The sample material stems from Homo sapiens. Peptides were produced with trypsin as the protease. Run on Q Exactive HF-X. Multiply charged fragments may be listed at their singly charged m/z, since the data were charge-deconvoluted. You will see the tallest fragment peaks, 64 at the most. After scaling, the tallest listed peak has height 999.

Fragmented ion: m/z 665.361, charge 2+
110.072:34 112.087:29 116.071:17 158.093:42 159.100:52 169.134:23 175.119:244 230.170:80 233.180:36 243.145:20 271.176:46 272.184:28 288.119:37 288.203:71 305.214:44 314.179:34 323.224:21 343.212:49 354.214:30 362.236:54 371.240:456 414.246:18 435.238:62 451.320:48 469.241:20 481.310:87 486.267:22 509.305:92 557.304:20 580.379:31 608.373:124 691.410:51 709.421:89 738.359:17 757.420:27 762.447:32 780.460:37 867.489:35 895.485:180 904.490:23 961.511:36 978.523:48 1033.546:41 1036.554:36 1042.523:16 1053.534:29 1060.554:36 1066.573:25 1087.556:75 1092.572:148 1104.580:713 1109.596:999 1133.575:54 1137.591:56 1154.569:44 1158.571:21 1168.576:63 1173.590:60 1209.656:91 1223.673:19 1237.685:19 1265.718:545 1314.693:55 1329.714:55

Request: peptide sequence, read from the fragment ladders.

The precursor's neutral mass is 1328.707 Da, given m/z 665.361 and charge 2+.

y ladder, read from the C-terminal end, beginning with water plus a proton (19.018):
y1 175.119: +156.101 = R
y2 288.203: +113.084 = L/I
y3 435.238: +147.035 = M(+15.99)
Spacing between the final y ion and MH+: 894.48 = a stretch of undetermined residues

b ions in order from the N-terminus, measured from a proton (1.007):
b1 362.236: +361.229 = G with the terminal +304.21
b2 509.305: +147.069 = F
b3 608.373: +99.068 = V
b4 709.421: +101.048 = T
b5 780.460: +71.039 = A
b6 895.485: +115.025 = D
b7 1042.523: +147.038 = M(+15.99)
Between the last b ion and the whole peptide (MH+ - H2O): 269.18 = a gap that may be L/I + R (this step gives no order)

The match is (+304.21)-GFVTADM(+15.99)IR (calculated mass 1328.708 Da). Note that the steps do not separate L from I.

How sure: very high
Identified fragments: 112.087 R-NH3 immonium, 158.093 y1-NH3, 175.119 y1, 271.176 y2-NH3, 288.119 internal TAD, 288.203 y2, 305.214 intact tag, 362.236 b1, 371.240 y3-CH4SO, 435.238 y3, 481.310 a2, 486.267 y4-CH4SO, 509.305 b2, 557.304 y5-CH4SO, 580.379 a3, 608.373 b3, 691.410 b4-H2O, 709.421 b4, 757.420 y7-CH4SO, 762.447 b5-H2O, 780.460 b5, 867.489 a6, 895.485 b6, 904.490 y8-CH4SO, 978.523 b7-CH4SO, 1042.523 b7, 1137.591 b8-H2O, 1329.714 prec